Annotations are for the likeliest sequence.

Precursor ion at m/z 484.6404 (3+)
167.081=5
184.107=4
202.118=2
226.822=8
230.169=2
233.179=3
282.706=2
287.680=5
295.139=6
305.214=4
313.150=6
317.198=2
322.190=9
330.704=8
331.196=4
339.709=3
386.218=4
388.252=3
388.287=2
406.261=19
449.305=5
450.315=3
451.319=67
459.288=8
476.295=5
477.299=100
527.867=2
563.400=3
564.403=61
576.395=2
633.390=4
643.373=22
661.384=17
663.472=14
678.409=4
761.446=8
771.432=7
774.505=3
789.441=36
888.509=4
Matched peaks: 451.32 -> y1+ +K(tmtpro); 564.40 -> y2+ +L; 282.71 -> y2++; 663.47 -> y3+ +V; 406.26 -> b1+ +(tmtpro)-T; 477.30 -> b2+ +A; 661.38 -> b4+ +PS; 789.44 -> b5+ +Q; 888.51 -> b6+ +V; 774.51 -> y4-NH3+; 459.29 -> b2-H2O+; 643.37 -> b4-H2O+; 771.43 -> b5-H2O+; 449.31 -> a2+; 633.39 -> a4+; 761.45 -> a5+; 295.14 -> internal-PSQ-H2O; 313.15 -> internal-PSQ; 305.21 -> cleaved tag
Sequence: (tmtpro)-TAPSQVLK(tmtpro), confident
Molecular formula: C53[13C]14H116N12[15N]4O18
Calculated mass: 1450.9005 Da
Precursor error: -0.7 ppm
Intensity explained: 83%
Cleavages seen: 6 of 7
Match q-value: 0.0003
Residues the ladder does not order: P3-S4

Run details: For digestion, trypsin was used. Instrument = Orbitrap Fusion Lumos.